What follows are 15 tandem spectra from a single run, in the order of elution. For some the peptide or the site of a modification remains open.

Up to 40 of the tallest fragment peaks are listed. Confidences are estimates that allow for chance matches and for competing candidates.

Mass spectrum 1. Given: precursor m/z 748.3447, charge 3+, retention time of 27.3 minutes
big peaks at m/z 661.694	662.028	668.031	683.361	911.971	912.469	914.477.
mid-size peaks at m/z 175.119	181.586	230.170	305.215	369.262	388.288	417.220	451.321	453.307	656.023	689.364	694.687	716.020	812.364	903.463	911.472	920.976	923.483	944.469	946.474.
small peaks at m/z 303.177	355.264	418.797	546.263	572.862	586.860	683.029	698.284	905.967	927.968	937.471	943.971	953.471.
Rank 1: [TMTpro]-K[TMTpro]VS[Phospho]HENS[Phospho]M[Oxidation]ENQR
Posterior probability: 0.99
Could also be: none found
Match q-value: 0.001
Annotation: [(175.12, "y1"), (303.18, "y2"), (305.22, "cleaved tag"), (369.26, "b1²⁺"), (417.22, "y3"), (418.80, "b2²⁺"), (453.31, "b3-H3PO4²⁺"), (546.26, "y4"), (683.36, "b6-H2O²⁺")]

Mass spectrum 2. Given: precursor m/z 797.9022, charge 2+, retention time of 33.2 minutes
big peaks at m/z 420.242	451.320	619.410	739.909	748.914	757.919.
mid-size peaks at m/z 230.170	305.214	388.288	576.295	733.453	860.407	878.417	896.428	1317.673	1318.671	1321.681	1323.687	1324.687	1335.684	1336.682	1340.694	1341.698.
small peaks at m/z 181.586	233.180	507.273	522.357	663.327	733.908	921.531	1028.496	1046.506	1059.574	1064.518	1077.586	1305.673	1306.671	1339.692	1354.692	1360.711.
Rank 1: [TMTpro]-DSS[Phospho]STNPAK[TMTpro]
Posterior probability: 0.95
Could also be: none found
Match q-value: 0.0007
Annotation: [(305.21, "cleaved tag"), (420.24, "b1"), (451.32, "y1"), (507.27, "b2"), (522.36, "y2"), (576.30, "b3-H3PO4"), (619.41, "y3"), (663.33, "b4-H3PO4"), (733.45, "y4"), (748.91, "p-H3PO4²⁺"), (878.42, "b6-H3PO4"), (921.53, "y6"), (1046.51, "b8-H3PO4"), (1077.59, "y8-H3PO4")]

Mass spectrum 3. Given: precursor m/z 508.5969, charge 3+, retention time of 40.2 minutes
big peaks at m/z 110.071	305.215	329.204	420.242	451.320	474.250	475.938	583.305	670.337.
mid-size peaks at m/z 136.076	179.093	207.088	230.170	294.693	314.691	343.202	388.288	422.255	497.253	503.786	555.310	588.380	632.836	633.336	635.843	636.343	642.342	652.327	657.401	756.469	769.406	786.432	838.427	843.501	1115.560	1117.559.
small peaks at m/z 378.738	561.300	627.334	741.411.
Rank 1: [TMTpro]-DYSVS[Phospho]HK[TMTpro]
Posterior probability: 0.99
Could also be: none found
Annotation: [(110.07, "H immonium"), (136.08, "Y immonium"), (294.69, "y2²⁺"), (305.22, "cleaved tag"), (329.20, "y3-H3PO4²⁺"), (378.74, "y4-H3PO4²⁺"), (420.24, "b1"), (422.26, "y5-H3PO4²⁺"), (451.32, "y1"), (475.94, "p-H3PO4³⁺"), (503.79, "y6-H3PO4²⁺"), (555.31, "a2"), (583.31, "b2"), (588.38, "y2"), (642.34, "a3"), (652.33, "b3-H2O"), (657.40, "y3-H3PO4"), (670.34, "b3"), (741.41, "a4"), (756.47, "y4-H3PO4"), (769.41, "b4"), (838.43, "b5-H3PO4"), (843.50, "y5-H3PO4")]

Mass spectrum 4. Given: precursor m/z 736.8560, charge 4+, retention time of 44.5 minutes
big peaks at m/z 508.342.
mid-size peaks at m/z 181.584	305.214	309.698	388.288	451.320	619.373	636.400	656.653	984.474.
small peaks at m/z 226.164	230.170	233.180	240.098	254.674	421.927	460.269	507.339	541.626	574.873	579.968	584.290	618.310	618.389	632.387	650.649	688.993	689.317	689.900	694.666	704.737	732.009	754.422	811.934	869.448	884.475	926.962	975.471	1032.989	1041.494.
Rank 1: [TMTpro]-K[TMTpro]RVSS[Phospho]DDEDDDDNEQGK[TMTpro]
Posterior probability: 0.60
Could also be: [TMTpro]-K[TMTpro]RVS[Phospho]SDDEDDDDNEQGK[TMTpro] [0.35]
Too few site-determining ions to place the modification firmly.
Annotation for the leading candidate: [(226.16, "y1²⁺"), (254.67, "y2²⁺"), (305.21, "cleaved tag"), (451.32, "y1"), (508.34, "y2"), (574.87, "b5-H3PO4²⁺"), (618.39, "y3-H2O"), (619.37, "y3-NH3"), (632.39, "b6-H3PO4²⁺"), (636.40, "y3"), (689.32, "b12³⁺"), (689.90, "b7-H3PO4²⁺"), (754.42, "b8-H3PO4²⁺"), (811.93, "b9-H3PO4²⁺"), (869.45, "b10-H3PO4²⁺"), (926.96, "b11-H3PO4²⁺"), (984.47, "b12-H3PO4²⁺"), (1041.49, "b13-H3PO4²⁺")]

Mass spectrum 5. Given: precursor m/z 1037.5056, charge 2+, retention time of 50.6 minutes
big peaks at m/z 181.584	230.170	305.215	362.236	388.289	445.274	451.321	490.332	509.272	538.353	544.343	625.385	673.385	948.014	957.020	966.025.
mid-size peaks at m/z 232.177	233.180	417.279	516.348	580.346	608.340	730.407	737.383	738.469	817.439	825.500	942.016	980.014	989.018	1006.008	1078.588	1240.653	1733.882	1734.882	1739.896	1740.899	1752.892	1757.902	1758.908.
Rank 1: [TMTpro]-GM[Oxidation]VEGS[Phospho]SSNSLSSK[TMTpro]
Posterior probability: 0.45
Could also be: [TMTpro]-GM[Oxidation]VEGSS[Phospho]SNSLSSK[TMTpro] [0.30]; [TMTpro]-GM[Oxidation]VEGSSS[Phospho]NSLSSK[TMTpro] [0.25]
Too few site-determining ions to place the modification firmly.
Annotation for the leading candidate: [(305.22, "cleaved tag"), (362.24, "b1"), (445.27, "b2-CH4SO"), (451.32, "y1"), (509.27, "b2"), (538.35, "y2"), (544.34, "b3-CH4SO"), (580.35, "a3"), (608.34, "b3"), (625.39, "y3"), (673.39, "b4-CH4SO"), (730.41, "b5-CH4SO"), (737.38, "b4"), (738.47, "y4"), (825.50, "y5")]

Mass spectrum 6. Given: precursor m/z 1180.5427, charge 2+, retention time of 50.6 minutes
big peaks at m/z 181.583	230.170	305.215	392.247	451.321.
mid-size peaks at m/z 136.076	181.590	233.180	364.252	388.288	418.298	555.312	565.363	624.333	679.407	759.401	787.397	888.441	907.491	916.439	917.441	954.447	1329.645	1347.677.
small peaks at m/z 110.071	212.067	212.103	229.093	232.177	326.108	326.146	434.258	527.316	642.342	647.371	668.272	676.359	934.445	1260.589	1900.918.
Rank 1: [TMTpro]-SYS[Phospho]YEPNNNNNNNK[TMTpro]
Posterior probability: 0.99
Could also be: none found
Annotation: [(136.08, "Y immonium"), (305.22, "cleaved tag"), (326.15, "int. PNN"), (364.25, "a1"), (392.25, "b1"), (451.32, "y1"), (527.32, "a2"), (555.31, "b2"), (565.36, "y2"), (624.33, "b3-H3PO4"), (668.27, "int. PNNNNN"), (679.41, "y3"), (787.40, "b4-H3PO4"), (907.49, "y5"), (916.44, "b5-H3PO4"), (1329.65, "y9-NH3")]

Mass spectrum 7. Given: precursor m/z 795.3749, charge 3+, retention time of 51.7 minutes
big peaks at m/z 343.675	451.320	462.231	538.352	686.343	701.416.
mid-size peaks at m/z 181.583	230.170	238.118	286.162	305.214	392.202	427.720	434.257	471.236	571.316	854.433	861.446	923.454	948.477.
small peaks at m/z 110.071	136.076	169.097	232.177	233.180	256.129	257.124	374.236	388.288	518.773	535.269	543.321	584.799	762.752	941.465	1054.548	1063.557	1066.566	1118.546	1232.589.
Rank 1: [TMTpro]-EHDPASINS[Phospho]TSC[Carbamidomethyl]YSK[TMTpro]
Posterior probability: 0.60
Could also be: [TMTpro]-EHDPASINST[Phospho]SC[Carbamidomethyl]YSK[TMTpro] [0.35]
Too few site-determining ions to place the modification firmly.
Annotation for the leading candidate: [(110.07, "H immonium"), (136.08, "Y immonium"), (169.10, "int. PA"), (238.12, "int. PAS-H2O"), (256.13, "int. PAS"), (286.16, "b2²⁺"), (305.21, "cleaved tag"), (343.68, "b3²⁺"), (392.20, "b4²⁺"), (427.72, "b5²⁺"), (434.26, "b1"), (451.32, "y1"), (462.23, "b6-H2O²⁺"), (471.24, "b6²⁺"), (518.77, "b7-H2O²⁺"), (538.35, "y2"), (543.32, "a2"), (571.32, "b2"), (584.80, "b8²⁺"), (686.34, "b3"), (701.42, "y3"), (854.43, "b5"), (861.45, "y4"), (923.45, "b6-H2O"), (941.47, "b6"), (948.48, "y5"), (1054.55, "b7"), (1118.55, "y7-H3PO4"), (1232.59, "y8-H3PO4")]

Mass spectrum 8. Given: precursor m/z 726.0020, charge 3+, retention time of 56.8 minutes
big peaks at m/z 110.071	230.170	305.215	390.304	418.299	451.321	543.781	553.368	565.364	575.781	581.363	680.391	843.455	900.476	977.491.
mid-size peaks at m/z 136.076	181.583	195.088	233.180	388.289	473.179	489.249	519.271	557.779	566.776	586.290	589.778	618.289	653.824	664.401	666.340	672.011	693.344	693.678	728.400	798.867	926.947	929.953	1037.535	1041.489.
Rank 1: [TMTpro]-IYM[Oxidation]ES[Phospho]DHGYDNK[TMTpro]
Posterior probability: 0.99
Could also be: none found
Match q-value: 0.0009
Annotation: [(110.07, "H immonium"), (136.08, "Y immonium"), (195.09, "int. HG"), (305.22, "cleaved tag"), (390.30, "a1"), (418.30, "b1"), (451.32, "y1"), (473.18, "int. DHGY"), (519.27, "y6²⁺"), (553.37, "a2"), (565.36, "y2"), (581.36, "b2"), (589.78, "b7-H3PO4²⁺"), (618.29, "b8-H3PO4²⁺"), (664.40, "b3-CH4SO"), (680.39, "y3"), (693.34, "p-H3PO4³⁺"), (693.68, "p-H3PO4³⁺ 13C"), (728.40, "b3"), (843.46, "y4"), (900.48, "y5"), (1037.54, "y6"), (1041.49, "b6-H3PO4")]

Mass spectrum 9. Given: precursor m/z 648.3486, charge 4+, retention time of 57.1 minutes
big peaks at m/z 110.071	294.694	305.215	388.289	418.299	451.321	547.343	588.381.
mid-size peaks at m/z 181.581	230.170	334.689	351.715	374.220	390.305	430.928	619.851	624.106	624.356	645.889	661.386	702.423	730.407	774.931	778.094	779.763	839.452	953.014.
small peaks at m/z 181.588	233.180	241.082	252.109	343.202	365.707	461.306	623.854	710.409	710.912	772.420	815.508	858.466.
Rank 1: [TMTpro]-IENS[Phospho]QK[TMTpro]EEELNHK[TMTpro]
Posterior probability: 0.99
Could also be: none found
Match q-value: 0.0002
Annotation: [(110.07, "H immonium"), (252.11, "int. NH"), (294.69, "y2²⁺"), (305.22, "cleaved tag"), (343.20, "y3-NH3²⁺"), (351.72, "y3²⁺"), (390.31, "a1"), (418.30, "b1"), (451.32, "y1"), (547.34, "b2"), (588.38, "y2"), (623.85, "p-H3PO4⁴⁺"), (645.89, "b6-H3PO4²⁺"), (661.39, "b3"), (702.42, "y3"), (710.41, "b7-H3PO4²⁺"), (710.91, "b7-H3PO4²⁺ 13C"), (730.41, "b4-H3PO4"), (774.93, "b8-H3PO4²⁺"), (815.51, "y4"), (839.45, "b9-H3PO4²⁺"), (858.47, "b5-H3PO4"), (953.01, "b11-H3PO4²⁺")]

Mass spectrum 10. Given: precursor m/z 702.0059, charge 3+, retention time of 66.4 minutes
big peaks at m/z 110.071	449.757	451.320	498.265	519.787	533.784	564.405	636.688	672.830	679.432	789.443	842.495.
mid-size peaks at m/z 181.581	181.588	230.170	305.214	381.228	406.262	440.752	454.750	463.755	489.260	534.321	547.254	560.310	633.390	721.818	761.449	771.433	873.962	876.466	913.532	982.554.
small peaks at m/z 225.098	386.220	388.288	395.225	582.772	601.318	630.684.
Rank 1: [TMTpro]-TQVS[Phospho]SHS[Phospho]AYDLK[TMTpro]
Posterior probability: 0.65
Could also be: [TMTpro]-TQVSS[Phospho]HS[Phospho]AYDLK[TMTpro] [0.35]
Too few site-determining ions to place the modification firmly.
Annotation for the leading candidate: [(110.07, "H immonium"), (225.10, "int. SH"), (305.21, "cleaved tag"), (406.26, "b1"), (451.32, "y1"), (463.76, "b6-H3PO4²⁺"), (534.32, "b2"), (547.25, "b7-H3PO4²⁺"), (560.31, "y7-H3PO4²⁺"), (564.41, "y2"), (582.77, "b8-H3PO4²⁺"), (633.39, "b3"), (679.43, "y3"), (721.82, "b10-H3PO4²⁺"), (789.44, "b5-H3PO4"), (842.50, "y4"), (913.53, "y5"), (982.55, "y6-H3PO4")]

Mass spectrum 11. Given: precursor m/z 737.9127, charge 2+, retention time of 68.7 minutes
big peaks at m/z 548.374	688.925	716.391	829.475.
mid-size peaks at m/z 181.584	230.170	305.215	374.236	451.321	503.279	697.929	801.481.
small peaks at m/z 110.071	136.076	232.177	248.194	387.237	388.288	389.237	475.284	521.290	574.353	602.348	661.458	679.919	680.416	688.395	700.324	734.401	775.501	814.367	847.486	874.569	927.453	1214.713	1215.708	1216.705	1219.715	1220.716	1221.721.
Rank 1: [TMTpro]-S[Phospho]EVNIPK[TMTpro]
Posterior probability: 0.99
Could also be: none found
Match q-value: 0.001
Annotation: [(305.22, "cleaved tag"), (451.32, "y1"), (503.28, "b2-H3PO4"), (548.37, "y2"), (602.35, "b3-H3PO4"), (661.46, "y3"), (688.93, "p-H3PO4²⁺"), (700.32, "b3"), (716.39, "b4-H3PO4"), (775.50, "y4"), (814.37, "b4"), (829.48, "b5-H3PO4"), (874.57, "y5"), (927.45, "b5")]

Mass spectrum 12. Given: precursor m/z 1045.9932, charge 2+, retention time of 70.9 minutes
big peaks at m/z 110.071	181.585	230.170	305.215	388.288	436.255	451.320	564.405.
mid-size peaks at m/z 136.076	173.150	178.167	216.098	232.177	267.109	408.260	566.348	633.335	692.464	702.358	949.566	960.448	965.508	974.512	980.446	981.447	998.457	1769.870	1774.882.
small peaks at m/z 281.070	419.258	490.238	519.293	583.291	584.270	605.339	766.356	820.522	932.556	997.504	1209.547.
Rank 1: [TMTpro]-MM[Oxidation]NS[Phospho]YDEQQLK[TMTpro]
Posterior probability: 0.90
Could also be: [TMTpro]-MM[Oxidation]NSY[Phospho]DEQQLK[TMTpro] [0.10]
Too few site-determining ions to place the modification firmly.
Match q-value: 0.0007
Annotation for the leading candidate: [(136.08, "Y immonium"), (305.22, "cleaved tag"), (408.26, "a1"), (436.26, "b1"), (451.32, "y1"), (519.29, "b2-CH4SO"), (564.41, "y2"), (583.29, "b2"), (633.34, "b3-CH4SO"), (692.46, "y3"), (766.36, "b4-H3PO4"), (820.52, "y4"), (949.57, "y5")]

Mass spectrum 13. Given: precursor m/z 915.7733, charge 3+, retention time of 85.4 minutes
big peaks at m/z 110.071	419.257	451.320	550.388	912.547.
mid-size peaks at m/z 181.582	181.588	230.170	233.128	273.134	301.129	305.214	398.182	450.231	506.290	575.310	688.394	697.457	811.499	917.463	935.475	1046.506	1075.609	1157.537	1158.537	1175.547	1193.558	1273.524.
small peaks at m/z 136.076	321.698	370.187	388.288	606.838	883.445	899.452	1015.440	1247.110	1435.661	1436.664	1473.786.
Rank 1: [TMTpro]-NSS[Phospho]INDEEPYHYTNFVK[TMTpro]
Posterior probability: 0.98
Could also be: none found
Annotation: [(110.07, "H immonium"), (136.08, "Y immonium"), (273.13, "int. YH-CO"), (301.13, "int. YH"), (305.21, "cleaved tag"), (398.18, "int. PYH"), (419.26, "b1"), (451.32, "y1"), (506.29, "b2"), (550.39, "y2"), (575.31, "b3-H3PO4"), (606.84, "y7²⁺"), (688.39, "b4-H3PO4"), (697.46, "y3"), (811.50, "y4"), (912.55, "y5"), (917.46, "b6-H3PO4"), (1015.44, "b6"), (1046.51, "b7-H3PO4"), (1075.61, "y6"), (1175.55, "b8-H3PO4"), (1273.52, "b8"), (1435.66, "b10-H3PO4"), (1436.66, "b10-H3PO4 13C")]

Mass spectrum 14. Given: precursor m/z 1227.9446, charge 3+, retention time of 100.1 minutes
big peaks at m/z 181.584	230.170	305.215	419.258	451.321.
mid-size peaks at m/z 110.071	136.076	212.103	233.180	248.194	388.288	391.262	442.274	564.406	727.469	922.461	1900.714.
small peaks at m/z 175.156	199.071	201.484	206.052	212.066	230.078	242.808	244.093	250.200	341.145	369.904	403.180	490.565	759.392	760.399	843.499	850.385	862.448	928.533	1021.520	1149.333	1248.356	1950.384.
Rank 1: [TMTpro]-NPNEYVQQDTFK[TMTpro]QS[Phospho]EEDVDYLK[TMTpro]
Posterior probability: 0.55
Could also be: [TMTpro]-NPNEYVQQDT[Phospho]FK[TMTpro]QSEEDVDYLK[TMTpro] [0.35]
Too few site-determining ions to place the modification firmly.
Annotation for the leading candidate: [(136.08, "Y immonium"), (305.22, "cleaved tag"), (341.15, "int. PNE"), (391.26, "a1"), (419.26, "b1"), (451.32, "y1"), (564.41, "y2"), (727.47, "y3"), (759.39, "b4"), (922.46, "b5"), (1021.52, "b6")]

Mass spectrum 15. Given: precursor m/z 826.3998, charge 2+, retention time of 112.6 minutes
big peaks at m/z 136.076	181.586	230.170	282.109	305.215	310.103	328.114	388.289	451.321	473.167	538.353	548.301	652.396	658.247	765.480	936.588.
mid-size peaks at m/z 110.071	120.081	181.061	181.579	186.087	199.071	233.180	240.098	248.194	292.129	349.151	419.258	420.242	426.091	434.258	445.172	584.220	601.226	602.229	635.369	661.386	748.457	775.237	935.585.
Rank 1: [Acetyl]-SS[Phospho]EYQGLLNSK[TMTpro]
Posterior probability: 0.50
Could also be: [Acetyl]-S[Phospho]SEYQGLLNSK[TMTpro] [0.50]
Too few site-determining ions to place the modification firmly.
Annotation for the leading candidate: [(136.08, "Y immonium"), (199.07, "b2-H3PO4"), (305.22, "cleaved tag"), (328.11, "b3-H3PO4"), (349.15, "int. YQG"), (426.09, "b3"), (451.32, "y1"), (538.35, "y2"), (635.37, "y3-NH3"), (652.40, "y3"), (748.46, "y4-NH3"), (765.48, "y4"), (935.59, "y6")]

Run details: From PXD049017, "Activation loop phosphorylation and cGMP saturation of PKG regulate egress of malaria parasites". Derived from Plasmodium falciparum 3D7. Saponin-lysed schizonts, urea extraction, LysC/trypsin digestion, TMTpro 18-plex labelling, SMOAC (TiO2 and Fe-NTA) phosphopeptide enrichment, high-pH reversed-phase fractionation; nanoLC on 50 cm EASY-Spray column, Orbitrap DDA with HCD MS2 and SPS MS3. Experimental condition: strain: 3D7; material: schizonts; treatment: compound 2 for 2 h then washout for 15 min; extract: phosphopeptides (SMOAC TiO2 and Fe-NTA), high pH reversed-phase fraction; tmt mix: PKG-GFP control, pkg T695A and pkg T695E lines (rapamycin treated), 3 biological x 2 technical replicates; fraction: 4. The digestion used trypsin. MS/MS on Orbitrap Eclipse, fragmentation by HCD.